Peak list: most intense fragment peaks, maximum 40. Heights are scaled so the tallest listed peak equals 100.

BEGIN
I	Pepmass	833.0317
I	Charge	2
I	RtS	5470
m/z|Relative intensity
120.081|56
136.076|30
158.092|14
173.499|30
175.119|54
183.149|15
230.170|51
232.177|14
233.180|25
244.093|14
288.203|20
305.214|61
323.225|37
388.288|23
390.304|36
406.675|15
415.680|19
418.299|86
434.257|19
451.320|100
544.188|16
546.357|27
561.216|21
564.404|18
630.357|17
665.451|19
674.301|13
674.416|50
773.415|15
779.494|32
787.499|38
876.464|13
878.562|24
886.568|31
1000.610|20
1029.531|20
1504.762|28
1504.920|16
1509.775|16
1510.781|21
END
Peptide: [+304.2071]-IQQLVNTLK[+304.2071]
ID confidence: 0.99
Also possible: n/a
Mods: a TMTpro tag on the N-terminus and a TMTpro tag on K9
Theoretical neutral mass: 1664.0482 Da
Share of listed intensity explained: 46%
Cleavages seen: 8 of 8
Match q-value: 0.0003
Source protein: Disco-interacting protein 2 homolog C (Dip2c, D3ZZB0)
Protein's organism: Rattus norvegicus
Labelled peaks: {"y1 +K[+304.2071]": 451.320, "y2 +L": 564.404, "y3 +T": 665.451, "y4 +N": 779.494, "y5 +V": 878.562, "b1 +[+304.2071]-I": 418.299, "b2 +Q": 546.357, "b3 +Q": 674.416, "b4 +L": 787.499, "b5 +V": 886.568, "b6 +N": 1000.610, "a1": 390.304, "cleaved tag": 305.214}

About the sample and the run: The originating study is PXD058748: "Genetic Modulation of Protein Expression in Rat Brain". The sample derives from Rattus norvegicus. The digestion used trypsin. Mass spectrometer: Orbitrap Fusion. Fragmentation method: HCD.